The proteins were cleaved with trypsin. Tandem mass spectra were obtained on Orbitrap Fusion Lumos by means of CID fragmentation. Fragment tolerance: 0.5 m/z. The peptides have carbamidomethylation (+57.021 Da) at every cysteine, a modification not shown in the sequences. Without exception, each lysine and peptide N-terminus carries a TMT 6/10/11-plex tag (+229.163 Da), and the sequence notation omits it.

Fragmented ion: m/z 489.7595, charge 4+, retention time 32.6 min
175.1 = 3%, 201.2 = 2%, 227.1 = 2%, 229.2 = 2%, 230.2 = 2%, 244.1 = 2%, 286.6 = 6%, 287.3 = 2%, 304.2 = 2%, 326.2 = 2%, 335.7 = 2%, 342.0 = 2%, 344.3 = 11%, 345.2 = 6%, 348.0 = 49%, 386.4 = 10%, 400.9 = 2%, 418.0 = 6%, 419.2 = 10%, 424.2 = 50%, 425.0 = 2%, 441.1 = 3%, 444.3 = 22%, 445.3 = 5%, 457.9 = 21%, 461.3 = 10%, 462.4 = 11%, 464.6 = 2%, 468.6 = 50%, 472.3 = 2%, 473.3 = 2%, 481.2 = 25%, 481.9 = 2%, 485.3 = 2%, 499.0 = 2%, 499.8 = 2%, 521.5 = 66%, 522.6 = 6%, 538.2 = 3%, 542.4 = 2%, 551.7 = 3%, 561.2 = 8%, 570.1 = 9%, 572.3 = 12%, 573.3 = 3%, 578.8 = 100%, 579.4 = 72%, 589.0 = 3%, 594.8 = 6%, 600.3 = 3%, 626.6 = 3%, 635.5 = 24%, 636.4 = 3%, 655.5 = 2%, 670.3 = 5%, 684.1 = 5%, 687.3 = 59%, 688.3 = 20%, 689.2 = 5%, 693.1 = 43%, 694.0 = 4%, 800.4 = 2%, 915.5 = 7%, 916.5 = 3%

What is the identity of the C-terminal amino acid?
R, that is, arginine.

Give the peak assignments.
578.8: y8++; 521.5: y7++; 687.3: b4; 424.2: y9+++ or y3-NH3; 348.0: y7+++; 693.1: y10++; 635.5: y9++; 444.3: b2; 688.3: b4 iso1; 572.3: b3; 462.4: y10+++; 344.3: b4++; 386.4: y8+++; 570.1: y4 or y8-H2O++; 915.5: b6; 670.3: b4-NH3; 445.3: b2 iso1; 573.3: b3 iso1; 916.5: b6 iso1; 175.1: y1; 800.4: b5; 304.2: y2

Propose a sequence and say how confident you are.
DVQDLDGGKEHER (very high)

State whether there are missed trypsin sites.
Cleavage was missed after K9, for a total of 1.

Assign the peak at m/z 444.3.
What appears at m/z 444.3 is b2, namely the first 2 residues (DV), charge 1+.